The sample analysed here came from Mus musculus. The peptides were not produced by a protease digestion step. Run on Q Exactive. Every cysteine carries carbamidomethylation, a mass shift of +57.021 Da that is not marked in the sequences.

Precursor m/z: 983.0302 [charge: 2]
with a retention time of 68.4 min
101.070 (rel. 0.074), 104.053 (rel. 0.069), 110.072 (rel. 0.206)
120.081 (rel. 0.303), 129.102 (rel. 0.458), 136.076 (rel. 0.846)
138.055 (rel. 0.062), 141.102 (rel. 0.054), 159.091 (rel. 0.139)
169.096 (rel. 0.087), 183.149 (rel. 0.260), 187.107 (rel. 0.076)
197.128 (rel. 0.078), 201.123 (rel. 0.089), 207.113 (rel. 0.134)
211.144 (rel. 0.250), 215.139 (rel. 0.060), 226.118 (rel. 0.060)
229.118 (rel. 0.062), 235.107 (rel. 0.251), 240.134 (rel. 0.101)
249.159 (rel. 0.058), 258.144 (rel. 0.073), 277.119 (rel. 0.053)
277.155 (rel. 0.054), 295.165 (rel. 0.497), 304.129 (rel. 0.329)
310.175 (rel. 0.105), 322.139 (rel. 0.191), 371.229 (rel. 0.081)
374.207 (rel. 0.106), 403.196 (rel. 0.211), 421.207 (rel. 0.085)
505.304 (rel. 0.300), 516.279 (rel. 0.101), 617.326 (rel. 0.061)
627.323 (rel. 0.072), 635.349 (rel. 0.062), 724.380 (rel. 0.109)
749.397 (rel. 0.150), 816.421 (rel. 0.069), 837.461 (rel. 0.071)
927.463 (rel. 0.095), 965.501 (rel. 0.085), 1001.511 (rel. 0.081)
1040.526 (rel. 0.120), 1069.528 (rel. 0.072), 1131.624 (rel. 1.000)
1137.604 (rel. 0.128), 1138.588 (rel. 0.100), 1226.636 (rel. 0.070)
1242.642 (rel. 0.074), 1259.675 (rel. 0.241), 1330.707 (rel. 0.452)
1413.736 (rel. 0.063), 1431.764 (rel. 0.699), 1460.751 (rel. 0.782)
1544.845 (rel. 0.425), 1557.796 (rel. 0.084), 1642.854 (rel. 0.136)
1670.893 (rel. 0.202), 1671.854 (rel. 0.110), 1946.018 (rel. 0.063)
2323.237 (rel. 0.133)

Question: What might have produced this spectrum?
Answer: YASVLTAQPRLMEPIYL
Certainty: confident

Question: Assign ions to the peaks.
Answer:
m/z 1131.624: y9
m/z 136.076: Y immonium
m/z 1460.751: b13
m/z 1431.764: y12
m/z 295.165: y2
m/z 1330.707: y11
m/z 1544.845: y13
m/z 304.129: b3-H2O
m/z 505.304: y4
m/z 183.149: internal PI-CO
m/z 235.107: b2
m/z 211.144: internal PI
m/z 1259.675: y10
m/z 403.196: b4-H2O
m/z 1670.893: b15
m/z 322.139: b3
m/z 207.113: a2
m/z 724.380: internal PRLMEP
m/z 374.207: internal PIY
m/z 240.134: internal ASV-H2O
m/z 516.279: b5-H2O
m/z 169.096: internal SV-H2O
m/z 421.207: b4
m/z 1557.796: b14
m/z 371.229: internal ASVL
m/z 197.128: internal LT-H2O
m/z 187.107: internal SV
m/z 101.070: Q immonium
m/z 1242.642: y10-NH3
m/z 258.144: internal ASV
m/z 627.323: internal PRLME
m/z 104.053: M immonium
m/z 816.421: b8-H2O
m/z 1413.736: y12-H2O
m/z 617.326: b6-H2O
m/z 226.118: internal QP
m/z 215.139: internal LT
m/z 277.155: y2-H2O